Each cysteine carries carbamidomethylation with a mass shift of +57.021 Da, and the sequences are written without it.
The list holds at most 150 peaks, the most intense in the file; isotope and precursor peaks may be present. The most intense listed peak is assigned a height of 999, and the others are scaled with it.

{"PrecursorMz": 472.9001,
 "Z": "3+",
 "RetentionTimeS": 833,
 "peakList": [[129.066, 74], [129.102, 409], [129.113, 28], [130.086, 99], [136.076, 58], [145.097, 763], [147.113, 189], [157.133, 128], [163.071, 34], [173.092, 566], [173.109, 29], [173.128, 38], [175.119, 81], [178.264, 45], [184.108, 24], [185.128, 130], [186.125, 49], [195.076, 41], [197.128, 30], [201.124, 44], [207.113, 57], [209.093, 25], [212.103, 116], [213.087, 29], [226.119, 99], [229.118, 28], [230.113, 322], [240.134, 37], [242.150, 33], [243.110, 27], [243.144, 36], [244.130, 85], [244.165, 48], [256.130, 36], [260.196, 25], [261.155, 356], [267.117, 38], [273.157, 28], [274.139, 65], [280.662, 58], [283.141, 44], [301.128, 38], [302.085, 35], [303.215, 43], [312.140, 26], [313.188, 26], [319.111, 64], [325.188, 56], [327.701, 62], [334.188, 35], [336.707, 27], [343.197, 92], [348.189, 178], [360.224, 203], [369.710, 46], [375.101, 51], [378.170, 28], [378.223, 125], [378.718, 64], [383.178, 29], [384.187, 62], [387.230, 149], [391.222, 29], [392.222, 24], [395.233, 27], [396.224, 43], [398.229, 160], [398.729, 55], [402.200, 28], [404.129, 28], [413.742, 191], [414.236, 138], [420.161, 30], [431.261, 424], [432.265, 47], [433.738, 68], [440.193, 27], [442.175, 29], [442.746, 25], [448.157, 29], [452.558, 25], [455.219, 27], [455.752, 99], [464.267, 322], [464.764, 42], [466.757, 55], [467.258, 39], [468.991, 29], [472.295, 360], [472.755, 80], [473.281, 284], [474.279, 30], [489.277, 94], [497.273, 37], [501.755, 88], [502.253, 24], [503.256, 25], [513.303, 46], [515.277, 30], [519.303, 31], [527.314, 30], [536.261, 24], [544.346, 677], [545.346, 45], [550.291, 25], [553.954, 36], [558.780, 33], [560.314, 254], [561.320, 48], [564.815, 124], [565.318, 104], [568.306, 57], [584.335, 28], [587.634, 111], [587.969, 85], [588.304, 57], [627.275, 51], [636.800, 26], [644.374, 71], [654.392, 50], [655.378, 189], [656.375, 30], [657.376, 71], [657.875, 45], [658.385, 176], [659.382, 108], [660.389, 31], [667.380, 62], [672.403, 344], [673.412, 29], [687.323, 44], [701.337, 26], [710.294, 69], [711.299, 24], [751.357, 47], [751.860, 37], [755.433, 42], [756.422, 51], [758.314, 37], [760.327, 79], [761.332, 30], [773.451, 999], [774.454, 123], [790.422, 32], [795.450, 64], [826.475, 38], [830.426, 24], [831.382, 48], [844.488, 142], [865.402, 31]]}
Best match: EK[+43.0058]NPDMVAGEKR [0.40] or something else [0.60]
Precursor neutral mass: 1415.678 Da
Ion assignments:
- 129.113: imm(R)
- 175.119: y1
- 273.157: a2
- 280.662: y5²⁺
- 283.141: b2-H2O
- 303.215: y2
- 489.277: y4
- 501.755: y9²⁺
- 502.253: y9²⁺ M+1
- 558.780: y10²⁺
- 560.314: y5
- 561.320: y5 M+1
- 627.275: b5
- 758.314: b6
- 790.422: y7

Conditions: The sample originates from Mus musculus. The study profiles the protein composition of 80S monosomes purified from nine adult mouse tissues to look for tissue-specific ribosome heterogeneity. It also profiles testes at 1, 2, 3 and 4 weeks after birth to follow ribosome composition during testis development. Recorded for this sample: material: liver; time: adult; extract: 80S ribosome (monosome) proteins. Enzymatic digestion was performed using trypsin. Spectra from Orbitrap Fusion Lumos, fragmentation method HCD.